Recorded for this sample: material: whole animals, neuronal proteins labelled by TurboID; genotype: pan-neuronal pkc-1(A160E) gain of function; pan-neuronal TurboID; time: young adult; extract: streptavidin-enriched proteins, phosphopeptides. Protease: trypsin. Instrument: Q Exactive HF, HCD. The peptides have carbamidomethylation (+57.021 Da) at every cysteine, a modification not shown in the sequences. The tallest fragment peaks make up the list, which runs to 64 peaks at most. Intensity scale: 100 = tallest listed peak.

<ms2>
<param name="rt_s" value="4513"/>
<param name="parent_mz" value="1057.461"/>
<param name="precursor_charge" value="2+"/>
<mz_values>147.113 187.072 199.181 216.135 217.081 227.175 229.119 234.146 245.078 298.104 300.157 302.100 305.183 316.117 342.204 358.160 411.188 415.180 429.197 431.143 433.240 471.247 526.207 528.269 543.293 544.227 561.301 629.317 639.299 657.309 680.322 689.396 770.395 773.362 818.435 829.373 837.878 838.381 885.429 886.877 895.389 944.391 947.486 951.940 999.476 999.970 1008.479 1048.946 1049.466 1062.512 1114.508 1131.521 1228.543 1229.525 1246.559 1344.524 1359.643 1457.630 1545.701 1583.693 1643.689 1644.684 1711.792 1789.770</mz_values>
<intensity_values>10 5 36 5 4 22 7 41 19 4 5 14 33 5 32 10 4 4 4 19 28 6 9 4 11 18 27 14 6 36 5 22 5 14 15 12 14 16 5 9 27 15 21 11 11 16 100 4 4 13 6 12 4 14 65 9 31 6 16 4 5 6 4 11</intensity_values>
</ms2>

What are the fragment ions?
y1 147.113 | y2 234.146 | y3 305.183 | y4 433.240 | y5 561.301 | y6 689.396 | y7 818.435 | y8 947.486 | y9 1062.512 | y10 1229.525 | y11 1344.524 | y12 1457.630 | y14 1643.689 | y15^2 886.877 | y16^2 944.391 | b2 227.175 | b3 342.204 | b4 471.247 | b5 528.269 | b6 657.309 | b7 770.395 | b8 885.429 | y2-18 216.135 | y5-18 543.293 | y10-98 1131.521 | y11-98 1246.559 | y12-98 1359.643 | y12-98^2 680.322 | y14-98 1545.701 | y14-98^2 773.362 | y15-98^2 837.878 | y16-98 1789.770 | y16-98^2 895.389 | y17-98^2 951.940 | b6-18 639.299 | b14-98 1583.693 | b15-98 1711.792 | a2 199.181 | a6 629.317 | p-98^2 1008.479 | p-17^2 1048.946 | internal-EG 187.072 | internal-DE-28 217.081 | internal-LD 229.119 | internal-DE 245.078 | internal-EGE-18 298.104 | internal-GEI 300.157 | internal-DEG 302.100 | internal-EGE 316.117 | internal-LDE 358.160 | internal-EGEI 429.197 | internal-DEGE 431.143 | y15-98^2 M+1 838.381 | y14 M+1 1644.684

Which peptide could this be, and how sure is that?
ILDEGEIDS(+79.97)DEEKQQASK (confident, 99%)

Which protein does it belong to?
Small Nuclear RNA (snRNA) Associated protein (sna-2, Q94050), residues 535 to 552.

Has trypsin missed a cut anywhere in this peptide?
1 skipped, after K13.

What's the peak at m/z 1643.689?
m/z: 1643.689 | Ion: y14 | Description: the last 14 residues (GEIDSDEEKQQASK), charge 1+